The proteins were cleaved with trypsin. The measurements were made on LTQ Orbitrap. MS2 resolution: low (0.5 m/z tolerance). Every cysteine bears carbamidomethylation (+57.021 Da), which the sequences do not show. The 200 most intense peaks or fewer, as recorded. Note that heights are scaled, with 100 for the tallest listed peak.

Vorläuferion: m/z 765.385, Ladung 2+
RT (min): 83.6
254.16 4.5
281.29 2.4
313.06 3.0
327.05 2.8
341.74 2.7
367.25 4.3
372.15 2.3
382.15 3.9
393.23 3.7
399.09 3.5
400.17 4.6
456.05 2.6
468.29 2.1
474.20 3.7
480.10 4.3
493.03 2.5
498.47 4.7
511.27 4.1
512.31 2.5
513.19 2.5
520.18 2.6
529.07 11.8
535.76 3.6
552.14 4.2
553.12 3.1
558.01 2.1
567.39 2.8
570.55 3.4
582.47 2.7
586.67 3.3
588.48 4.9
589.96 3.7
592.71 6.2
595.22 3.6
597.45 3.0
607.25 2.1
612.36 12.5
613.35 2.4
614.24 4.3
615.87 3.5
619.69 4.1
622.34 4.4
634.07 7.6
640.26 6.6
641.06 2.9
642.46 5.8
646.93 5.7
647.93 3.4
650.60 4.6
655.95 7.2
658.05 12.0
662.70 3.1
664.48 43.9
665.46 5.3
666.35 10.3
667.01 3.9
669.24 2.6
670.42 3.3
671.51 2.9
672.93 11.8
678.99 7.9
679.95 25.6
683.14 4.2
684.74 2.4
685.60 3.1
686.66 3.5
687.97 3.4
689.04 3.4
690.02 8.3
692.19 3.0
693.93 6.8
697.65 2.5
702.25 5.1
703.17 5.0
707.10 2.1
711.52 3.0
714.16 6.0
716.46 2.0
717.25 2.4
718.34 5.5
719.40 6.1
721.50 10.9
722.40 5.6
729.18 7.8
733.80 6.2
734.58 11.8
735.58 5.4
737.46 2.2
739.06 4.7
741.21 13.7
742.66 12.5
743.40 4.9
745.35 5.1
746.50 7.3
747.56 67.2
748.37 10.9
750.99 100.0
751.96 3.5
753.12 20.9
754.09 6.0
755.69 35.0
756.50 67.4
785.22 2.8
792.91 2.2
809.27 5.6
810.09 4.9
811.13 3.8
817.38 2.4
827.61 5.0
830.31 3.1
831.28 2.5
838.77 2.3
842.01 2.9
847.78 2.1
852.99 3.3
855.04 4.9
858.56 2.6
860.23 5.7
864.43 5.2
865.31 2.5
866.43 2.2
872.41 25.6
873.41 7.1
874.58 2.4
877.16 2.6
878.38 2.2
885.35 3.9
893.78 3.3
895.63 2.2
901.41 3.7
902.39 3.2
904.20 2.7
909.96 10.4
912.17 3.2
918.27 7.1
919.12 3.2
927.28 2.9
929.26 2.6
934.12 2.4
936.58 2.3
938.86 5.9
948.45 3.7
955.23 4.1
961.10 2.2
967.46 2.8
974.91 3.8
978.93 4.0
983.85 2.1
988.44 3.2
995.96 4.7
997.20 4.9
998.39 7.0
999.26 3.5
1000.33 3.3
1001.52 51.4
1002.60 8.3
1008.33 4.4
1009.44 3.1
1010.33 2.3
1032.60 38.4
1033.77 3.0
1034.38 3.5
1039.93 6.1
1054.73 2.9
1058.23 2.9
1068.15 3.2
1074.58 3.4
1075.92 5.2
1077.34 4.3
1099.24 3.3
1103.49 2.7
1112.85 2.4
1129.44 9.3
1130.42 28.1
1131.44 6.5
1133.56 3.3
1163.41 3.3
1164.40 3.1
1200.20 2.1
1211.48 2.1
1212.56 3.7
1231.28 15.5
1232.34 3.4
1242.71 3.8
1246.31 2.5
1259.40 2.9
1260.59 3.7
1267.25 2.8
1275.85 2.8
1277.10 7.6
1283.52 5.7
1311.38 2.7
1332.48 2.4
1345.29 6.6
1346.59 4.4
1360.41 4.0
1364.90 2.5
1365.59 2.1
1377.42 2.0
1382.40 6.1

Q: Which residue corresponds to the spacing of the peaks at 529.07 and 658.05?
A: The separation is 128.98, consistent with glutamate (E) at residue mass 129.04.

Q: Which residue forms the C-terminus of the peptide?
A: Lysine [K].

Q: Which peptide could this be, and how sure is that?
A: {"SPNTEEIFNMLTK(+6)": "99%"}

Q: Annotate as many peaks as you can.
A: 254.16 y2, 367.25 y3, 400.17 b4, 529.07 b5, 612.36 y5, 613.35 y5 iso1, 658.05 b6, 664.48 y11-H2O^2+, 741.21 y6-H2O, 753.12 b7-H2O, 754.09 b7-H2O iso1, 756.50 precursor-H2O^2+, 872.41 y7, 873.41 y7 iso1, 918.27 b8, 919.12 b8 iso1, 1001.52 y8, 1002.60 y8 iso1, 1032.60 b9, 1033.77 b9 iso1, 1130.42 y9, 1131.44 y9 iso1, 1163.41 b10, 1164.40 b10 iso1, 1231.28 y10, 1232.34 y10 iso1

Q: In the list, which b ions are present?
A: b4, b5, b6, b8, b9 and b10.

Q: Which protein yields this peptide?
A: Transcription elongation factor SPT6 (Supt6h, Q62383), residues 1143 to 1155 (not unique: other genes encoding it, 1).